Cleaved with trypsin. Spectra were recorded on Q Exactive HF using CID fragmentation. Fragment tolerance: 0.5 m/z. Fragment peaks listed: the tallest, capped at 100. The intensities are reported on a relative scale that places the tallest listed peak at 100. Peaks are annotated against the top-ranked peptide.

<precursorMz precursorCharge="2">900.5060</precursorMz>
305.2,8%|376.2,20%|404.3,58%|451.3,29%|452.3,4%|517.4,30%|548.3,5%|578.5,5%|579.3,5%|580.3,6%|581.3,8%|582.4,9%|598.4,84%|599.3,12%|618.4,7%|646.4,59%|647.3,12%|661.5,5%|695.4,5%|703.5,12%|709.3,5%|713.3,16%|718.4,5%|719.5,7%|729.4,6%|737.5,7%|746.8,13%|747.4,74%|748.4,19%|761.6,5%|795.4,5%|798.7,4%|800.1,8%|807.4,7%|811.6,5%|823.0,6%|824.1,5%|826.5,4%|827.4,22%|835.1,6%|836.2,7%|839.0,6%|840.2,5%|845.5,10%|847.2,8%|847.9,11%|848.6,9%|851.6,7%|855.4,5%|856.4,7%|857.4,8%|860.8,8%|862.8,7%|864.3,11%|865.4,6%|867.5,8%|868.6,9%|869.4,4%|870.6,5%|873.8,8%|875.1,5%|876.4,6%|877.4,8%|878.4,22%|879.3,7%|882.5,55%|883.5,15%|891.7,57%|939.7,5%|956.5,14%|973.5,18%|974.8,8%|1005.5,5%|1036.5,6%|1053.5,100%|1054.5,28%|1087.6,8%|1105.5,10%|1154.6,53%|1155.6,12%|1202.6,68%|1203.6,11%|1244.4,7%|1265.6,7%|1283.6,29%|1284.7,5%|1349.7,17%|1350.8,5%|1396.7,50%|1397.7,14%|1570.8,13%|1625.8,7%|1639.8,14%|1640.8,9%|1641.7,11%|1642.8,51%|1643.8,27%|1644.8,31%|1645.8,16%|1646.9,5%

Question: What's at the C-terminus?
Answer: K = lysine.

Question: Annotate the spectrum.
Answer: a1 at 376.2, b1 at 404.3, y1 at 451.3, y1 M+1 at 452.3, b2 at 517.4, y2-H2O at 580.3, y2-NH3 at 581.3, y2 at 598.4, y2 M+1 at 599.3, a3 at 618.4, b3 at 646.4, b3 M+1 at 647.3, y3-H2O at 695.4, y3 at 713.3, a4 at 719.5, b4-H2O at 729.4, b4 at 747.4, b4 M+1 at 748.4, b5-H2O at 826.5, y4 at 827.4, p-H2O 2+ at 891.7, y5 at 956.5, b6 at 973.5, y6-NH3 at 1036.5, y6 at 1053.5, y6 M+1 at 1054.5, b7 at 1087.6, y7 at 1154.6, y7 M+1 at 1155.6, b8 at 1202.6, b8 M+1 at 1203.6, y8-H2O at 1265.6, y8 at 1283.6, y8 M+1 at 1284.7, b9 at 1349.7, b9 M+1 at 1350.8, y9 at 1396.7, y9 M+1 at 1397.7

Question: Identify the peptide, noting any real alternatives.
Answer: (+304.21)-VIETPENDFK(+304.21) 0.99

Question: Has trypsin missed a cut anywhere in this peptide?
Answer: No missed cleavages.

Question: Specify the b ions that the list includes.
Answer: b1, b2, b3, b4, b6, b7, b8 and b9.

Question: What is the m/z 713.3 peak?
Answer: m/z 713.3 represents y3, namely the last 3 residues (DFK), charge 1+.